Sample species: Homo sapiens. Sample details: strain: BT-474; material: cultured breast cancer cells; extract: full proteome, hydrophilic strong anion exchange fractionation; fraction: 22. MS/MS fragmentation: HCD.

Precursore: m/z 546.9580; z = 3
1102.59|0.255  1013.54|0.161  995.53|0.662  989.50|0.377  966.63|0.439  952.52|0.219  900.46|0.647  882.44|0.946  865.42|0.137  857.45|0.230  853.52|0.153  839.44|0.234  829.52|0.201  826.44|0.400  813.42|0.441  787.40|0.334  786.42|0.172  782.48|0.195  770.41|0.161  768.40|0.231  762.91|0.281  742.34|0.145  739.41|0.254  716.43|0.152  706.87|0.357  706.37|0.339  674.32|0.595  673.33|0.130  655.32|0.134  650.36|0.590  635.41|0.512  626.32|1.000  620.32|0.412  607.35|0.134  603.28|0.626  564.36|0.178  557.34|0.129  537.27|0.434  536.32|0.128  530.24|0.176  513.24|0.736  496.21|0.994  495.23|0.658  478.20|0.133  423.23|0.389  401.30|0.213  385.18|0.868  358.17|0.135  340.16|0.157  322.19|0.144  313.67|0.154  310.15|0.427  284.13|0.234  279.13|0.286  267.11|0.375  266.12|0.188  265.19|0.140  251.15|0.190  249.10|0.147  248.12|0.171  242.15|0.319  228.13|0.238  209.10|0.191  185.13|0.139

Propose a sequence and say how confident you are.
[Carbamyl]-ALTAHLYSLLQTQH (99%)

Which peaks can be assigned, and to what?
284.13	y2
385.18	y3
513.24	y4
626.32	y5
313.67	y5++
739.41	y6
826.44	y7
989.50	y8
1102.59	y9
620.32	y10++
706.37	y12++
762.91	y13++
228.13	b2
537.27	b5
650.36	b6
813.42	b7
900.46	b8
1013.54	b9
266.12	y2-H2O
267.11	y2-NH3
495.23	y4-H2O
496.21	y4-NH3
248.12	y4-H2O++
882.44	b8-H2O
995.53	b9-H2O
209.10	AH internal
242.15	LQ internal
251.15	HL internal
310.15	TAH internal
322.19	AHL internal
340.16	QTQ-H2O internal
358.17	QTQ internal
423.23	LTAH internal
706.87	y12++ iso1

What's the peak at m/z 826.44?
The peak at m/z 826.44 belongs to y7, i.e. the last 7 residues (SLLQTQH), charge 1+.

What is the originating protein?
Arfaptin-2 (ARFIP2, P53365), residues 149 to 162.

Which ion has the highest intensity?
The peak at m/z 626.32 is y5: the last 5 residues (LQTQH), charge 1+.